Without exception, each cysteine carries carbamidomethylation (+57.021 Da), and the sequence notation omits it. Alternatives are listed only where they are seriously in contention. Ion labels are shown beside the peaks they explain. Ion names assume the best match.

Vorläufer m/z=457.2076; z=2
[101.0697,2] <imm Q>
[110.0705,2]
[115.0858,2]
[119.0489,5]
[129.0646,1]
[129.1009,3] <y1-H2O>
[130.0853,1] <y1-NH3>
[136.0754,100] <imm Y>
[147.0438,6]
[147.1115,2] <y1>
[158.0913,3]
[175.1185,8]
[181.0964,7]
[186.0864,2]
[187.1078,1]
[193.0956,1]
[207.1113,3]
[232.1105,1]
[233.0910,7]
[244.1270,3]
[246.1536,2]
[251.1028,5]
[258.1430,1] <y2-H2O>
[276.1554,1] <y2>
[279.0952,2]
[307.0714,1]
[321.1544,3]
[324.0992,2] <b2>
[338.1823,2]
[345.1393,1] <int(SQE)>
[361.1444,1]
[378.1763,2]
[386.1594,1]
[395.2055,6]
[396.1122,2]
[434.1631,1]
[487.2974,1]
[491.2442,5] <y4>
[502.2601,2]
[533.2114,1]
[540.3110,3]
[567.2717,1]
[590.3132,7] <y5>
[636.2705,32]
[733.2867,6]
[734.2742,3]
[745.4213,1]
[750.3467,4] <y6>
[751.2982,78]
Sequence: YCVSQEK (prob. 95%)
Monoisotopic mass: 912.4011 Da | Precursor error: -0.5 ppm | Intensity explained: 39% | Cleavages seen: 5 of 6 | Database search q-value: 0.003 | Order taken from the database: S4-Q5

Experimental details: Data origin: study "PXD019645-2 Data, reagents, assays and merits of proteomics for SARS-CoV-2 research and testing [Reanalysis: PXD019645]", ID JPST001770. Protease used: trypsin. Acquired on Orbitrap Fusion Lumos.